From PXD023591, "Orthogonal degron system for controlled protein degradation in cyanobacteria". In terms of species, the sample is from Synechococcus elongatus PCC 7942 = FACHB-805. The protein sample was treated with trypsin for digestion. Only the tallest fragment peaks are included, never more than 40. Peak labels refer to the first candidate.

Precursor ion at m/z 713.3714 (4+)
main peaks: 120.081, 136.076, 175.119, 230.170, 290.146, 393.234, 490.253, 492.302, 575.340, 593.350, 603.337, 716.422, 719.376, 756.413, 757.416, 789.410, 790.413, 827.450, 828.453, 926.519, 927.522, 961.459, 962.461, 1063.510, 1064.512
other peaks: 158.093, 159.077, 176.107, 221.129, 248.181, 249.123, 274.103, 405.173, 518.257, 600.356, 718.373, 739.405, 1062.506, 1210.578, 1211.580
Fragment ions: 120.081: immonium F | 158.093: y1-NH3 | 175.119: y1 | 230.170: whole tag | 490.253: b2 | 575.340: a3 | 603.337: b3 | 716.422: b4
Ranking:
#1 [TMT6plex]-EMLLPADTDANVIMMGTGTGIAPFR: low
Looks chimeric with: [TMT6plex]-YVTYAVFTGDASILDDR/3 at m/z 712.37, with 290.146: y2 | 405.173: y3 | 492.302: b2 | 518.257: y4 | 593.350: b3 | 718.373: y6 | 756.413: b4 | 789.410: y7 | 827.450: b5 | 926.519: b6 | 961.459: y9 | 1062.506: y10